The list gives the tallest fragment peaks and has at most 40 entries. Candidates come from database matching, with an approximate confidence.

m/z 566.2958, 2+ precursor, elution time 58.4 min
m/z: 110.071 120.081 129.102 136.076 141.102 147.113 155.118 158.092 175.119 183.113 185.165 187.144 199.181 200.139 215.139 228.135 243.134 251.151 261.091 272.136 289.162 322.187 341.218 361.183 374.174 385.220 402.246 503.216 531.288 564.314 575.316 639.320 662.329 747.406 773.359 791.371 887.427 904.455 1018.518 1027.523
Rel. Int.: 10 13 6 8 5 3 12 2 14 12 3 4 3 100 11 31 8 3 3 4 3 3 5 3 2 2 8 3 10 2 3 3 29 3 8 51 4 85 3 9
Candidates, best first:
* LNIEMAVADR, probability 75%
Neutral mass: 1130.577 Da
Annotated peaks: 175.119 (y1); 361.183 (y3); 531.288 (y5); 662.329 (y6); 791.371 (y7); 904.455 (y8); 228.135 (b2); 341.218 (b3); 158.092 (y1-NH3); 272.136 (y2-H2O); 773.359 (y7-H2O); 887.427 (y8-NH3); 200.139 (a2); 215.139 (IE-CO internal); 243.134 (IE internal); 261.091 (EM internal); 374.174 (IEM internal)

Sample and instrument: The digestion used trypsin. Recorded with HCD fragmentation (instrument: Orbitrap Exploris 480).